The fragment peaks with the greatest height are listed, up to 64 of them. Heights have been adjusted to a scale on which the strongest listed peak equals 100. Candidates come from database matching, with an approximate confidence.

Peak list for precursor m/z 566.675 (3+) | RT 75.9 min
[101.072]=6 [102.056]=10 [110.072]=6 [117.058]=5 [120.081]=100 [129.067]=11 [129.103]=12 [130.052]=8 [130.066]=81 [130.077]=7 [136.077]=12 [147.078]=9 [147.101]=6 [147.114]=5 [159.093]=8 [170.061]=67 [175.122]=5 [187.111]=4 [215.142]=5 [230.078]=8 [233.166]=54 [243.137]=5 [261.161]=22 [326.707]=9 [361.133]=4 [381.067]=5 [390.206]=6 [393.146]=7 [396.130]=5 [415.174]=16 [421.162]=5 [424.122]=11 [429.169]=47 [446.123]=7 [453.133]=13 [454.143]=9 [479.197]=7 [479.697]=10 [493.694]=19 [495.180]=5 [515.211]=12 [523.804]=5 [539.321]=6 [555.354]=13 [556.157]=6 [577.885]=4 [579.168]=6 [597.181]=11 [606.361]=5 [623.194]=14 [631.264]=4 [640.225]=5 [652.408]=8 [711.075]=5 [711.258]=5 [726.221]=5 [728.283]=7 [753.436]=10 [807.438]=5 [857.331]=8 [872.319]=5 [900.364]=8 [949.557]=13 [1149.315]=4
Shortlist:
#1 AKEILPPPVFAQFLK	very likely
Modifications: none
Elemental formula: C84H132N18O19
Theoretical neutral mass: 1696.9916 Da
Intensity explained: 24%
Bond coverage: 6 of 14
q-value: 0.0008
Protein match: Glutamyl-tRNA(Gln) amidotransferase subunit B, mitochondrial (PET112, P33893)
Residues: 410-424
Taxon: Saccharomyces cerevisiae
Peak identities:
[101.072]=6[immonium Q] [102.056]=10[immonium E] [110.072]=6[n/a] [117.058]=5[n/a] [120.081]=100[immonium F] [129.067]=11[n/a] [129.103]=12[y1-18] [130.052]=8[n/a] [130.066]=81[n/a] [130.077]=7[n/a] [136.077]=12[n/a] [147.078]=9[n/a] [147.101]=6[n/a] [147.114]=5[y1] [159.093]=8[n/a] [170.061]=67[n/a] [175.122]=5[n/a] [187.111]=4[n/a] [215.142]=5[n/a] [230.078]=8[n/a] [233.166]=54[n/a] [243.137]=5[n/a] [261.161]=22[n/a] [326.707]=9[b6(2+)] [361.133]=4[n/a] [381.067]=5[n/a] [390.206]=6[n/a] [393.146]=7[n/a] [396.130]=5[n/a] [415.174]=16[n/a] [421.162]=5[n/a] [424.122]=11[n/a] [429.169]=47[n/a] [446.123]=7[n/a] [453.133]=13[n/a] [454.143]=9[n/a] [479.197]=7[n/a] [479.697]=10[n/a] [493.694]=19[n/a] [495.180]=5[n/a] [515.211]=12[n/a] [523.804]=5[y9(2+)] [539.321]=6[n/a] [555.354]=13[b5] [556.157]=6[n/a] [577.885]=4[n/a] [579.168]=6[n/a] [597.181]=11[n/a] [606.361]=5[y5] [623.194]=14[n/a] [631.264]=4[n/a] [640.225]=5[n/a] [652.408]=8[b6] [711.075]=5[n/a] [711.258]=5[n/a] [726.221]=5[n/a] [728.283]=7[n/a] [753.436]=10[y6] [807.438]=5[n/a] [857.331]=8[n/a] [872.319]=5[n/a] [900.364]=8[n/a] [949.557]=13[y8] [1149.315]=4[n/a]

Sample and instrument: Organism of origin: Saccharomyces cerevisiae. The digestion used trypsin. Frag. method: HCD.